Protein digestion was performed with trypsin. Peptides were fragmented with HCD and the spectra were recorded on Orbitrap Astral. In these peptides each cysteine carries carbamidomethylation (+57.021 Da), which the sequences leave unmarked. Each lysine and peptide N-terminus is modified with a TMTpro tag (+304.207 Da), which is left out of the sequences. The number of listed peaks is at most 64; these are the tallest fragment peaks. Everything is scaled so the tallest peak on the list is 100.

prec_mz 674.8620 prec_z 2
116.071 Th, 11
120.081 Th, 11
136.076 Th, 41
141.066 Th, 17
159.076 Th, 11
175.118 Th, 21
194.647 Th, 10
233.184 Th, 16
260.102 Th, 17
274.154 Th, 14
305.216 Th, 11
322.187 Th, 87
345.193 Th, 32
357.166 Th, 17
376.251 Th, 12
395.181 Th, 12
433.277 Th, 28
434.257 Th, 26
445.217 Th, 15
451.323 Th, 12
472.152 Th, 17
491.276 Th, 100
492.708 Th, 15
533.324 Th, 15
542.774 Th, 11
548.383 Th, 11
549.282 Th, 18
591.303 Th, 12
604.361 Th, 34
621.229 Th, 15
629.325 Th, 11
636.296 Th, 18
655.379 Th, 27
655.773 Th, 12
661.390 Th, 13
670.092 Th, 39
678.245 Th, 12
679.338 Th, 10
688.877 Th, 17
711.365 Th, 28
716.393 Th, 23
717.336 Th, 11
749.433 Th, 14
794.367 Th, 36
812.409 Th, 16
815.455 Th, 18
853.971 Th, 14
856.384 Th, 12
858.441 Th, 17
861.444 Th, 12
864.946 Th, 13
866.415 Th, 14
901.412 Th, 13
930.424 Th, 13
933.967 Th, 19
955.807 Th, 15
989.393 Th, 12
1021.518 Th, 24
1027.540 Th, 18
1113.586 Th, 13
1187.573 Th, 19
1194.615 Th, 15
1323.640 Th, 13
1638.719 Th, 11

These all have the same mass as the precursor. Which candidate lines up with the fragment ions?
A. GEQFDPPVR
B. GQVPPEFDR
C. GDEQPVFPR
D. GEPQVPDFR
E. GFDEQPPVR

Selected: D, GEPQVPDFR.

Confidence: confident, 98%
Assignments:
y_1+: 175.118
y_2+: 322.187
y_7+: 858.441
b_2+: 491.276
b_4+: 716.393
b_5+: 815.455
b_7+: 1027.540
imm. F: 120.081
intact tag: 305.216